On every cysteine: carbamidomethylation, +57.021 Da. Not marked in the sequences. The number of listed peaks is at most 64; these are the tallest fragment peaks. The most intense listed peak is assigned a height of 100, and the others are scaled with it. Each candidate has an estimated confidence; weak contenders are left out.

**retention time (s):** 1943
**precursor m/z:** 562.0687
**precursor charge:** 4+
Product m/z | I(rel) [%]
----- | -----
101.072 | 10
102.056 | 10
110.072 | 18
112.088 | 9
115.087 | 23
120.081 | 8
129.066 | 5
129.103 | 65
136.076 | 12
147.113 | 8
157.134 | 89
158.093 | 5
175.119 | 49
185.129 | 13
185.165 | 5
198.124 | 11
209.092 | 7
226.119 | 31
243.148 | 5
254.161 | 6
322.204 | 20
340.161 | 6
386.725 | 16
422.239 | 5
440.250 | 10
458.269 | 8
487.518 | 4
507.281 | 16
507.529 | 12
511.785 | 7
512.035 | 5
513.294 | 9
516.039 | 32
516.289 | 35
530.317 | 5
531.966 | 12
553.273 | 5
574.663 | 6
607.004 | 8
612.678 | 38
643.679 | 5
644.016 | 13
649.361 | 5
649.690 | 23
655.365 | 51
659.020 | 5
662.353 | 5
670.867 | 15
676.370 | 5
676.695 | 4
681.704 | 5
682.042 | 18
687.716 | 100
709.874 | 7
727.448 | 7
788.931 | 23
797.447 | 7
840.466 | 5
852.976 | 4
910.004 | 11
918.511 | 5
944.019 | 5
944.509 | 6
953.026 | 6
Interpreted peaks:
ion	m/z
y17³⁺	687.716
a2	157.134
y16³⁺	655.365
y1	175.119
y15³⁺	612.678
y17⁴⁺+i	516.289
y17⁴⁺	516.039
internal PQ	226.119
y13-NH3²⁺	788.931
y5²⁺	322.204
y6²⁺	386.725
y11²⁺	670.867
b2	185.129
y13³⁺	531.966
internal PQ-CO	198.124
y15-NH3²⁺	910.004
immonium Q	101.072
immonium E	102.056
internal PLTQ	440.250
y4-NH3	513.294
immonium R-NH3	112.088
y13²⁺	797.447
internal PQN	340.161
y14³⁺	574.663
internal PR	254.161
y15²⁺	918.511
internal NK	243.148
y4	530.317
y1-NH3	158.093
y11-NH3²⁺	662.353
y14-NH3²⁺	852.976
Rank 1: ALPQNKPRPLTQEEIAQRR - high
Modifications: none; Chemical formula: C96H165N33O29; Calculated mass: 2244.2451 Da; Matched intensity: 66%; Observed mass: 2244.246 Da; Order taken from the database: A1-L2, P7-R8, P9-E13, A16-R18

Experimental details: The sample was prepared from Homo sapiens. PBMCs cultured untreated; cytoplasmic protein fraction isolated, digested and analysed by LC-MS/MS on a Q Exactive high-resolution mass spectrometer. Recorded for this sample: material: peripheral blood mononuclear cells; treatment: untreated control; extract: cytoplasmic proteins; method: LC-MS/MS, Q Exactive. enzyme=trypsin. The method of fragmentation was HCD.